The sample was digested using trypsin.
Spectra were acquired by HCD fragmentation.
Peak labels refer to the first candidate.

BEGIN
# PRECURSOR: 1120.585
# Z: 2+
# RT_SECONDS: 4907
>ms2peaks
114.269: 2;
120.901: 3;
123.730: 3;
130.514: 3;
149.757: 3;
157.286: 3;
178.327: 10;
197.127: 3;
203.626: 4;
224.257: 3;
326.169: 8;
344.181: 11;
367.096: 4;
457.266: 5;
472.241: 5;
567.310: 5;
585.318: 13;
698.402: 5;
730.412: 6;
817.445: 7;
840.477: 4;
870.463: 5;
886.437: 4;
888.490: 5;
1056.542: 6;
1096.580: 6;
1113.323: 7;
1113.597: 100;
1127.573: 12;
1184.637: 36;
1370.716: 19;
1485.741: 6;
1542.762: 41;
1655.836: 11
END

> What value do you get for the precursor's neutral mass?
M = (m/z − 1.00728) × 2 = 2239.155 Da.

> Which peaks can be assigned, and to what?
{"730.412": "y7", "817.445": "y8 +S", "888.490": "y9 +A", "1113.597": "y11 +PQ", "1184.637": "y12 +A", "1370.716": "y13 +W", "1485.741": "y14 +D", "1542.762": "y15 +G", "1655.836": "y16 +I", "344.181": "b3 +LTE", "457.266": "b4 +I", "585.318": "b5 +Q", "698.402": "b6 +I", "870.463": "b8 +GD", "1056.542": "b9 +W", "1127.573": "b10 +A", "1096.580": "y11-NH3", "197.127": "b2-H2O", "326.169": "b3-H2O", "567.310": "b5-H2O", "472.241": "int(TEIQ)"}

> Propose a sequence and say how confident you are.
LTEIQIGDWAPQASGSNLLAR - 0.99

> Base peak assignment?
mz=1113.597; ion=y11; description=the last 11 residues (PQASGSNLLAR), charge 1+

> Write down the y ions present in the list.
y7, y8, y9, y11, y12, y13, y14, y15 and y16.

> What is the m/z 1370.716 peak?
The m/z 1370.716 peak is y13, meaning the last 13 residues (WAPQASGSNLLAR), charge 1+.

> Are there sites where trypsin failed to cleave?
None.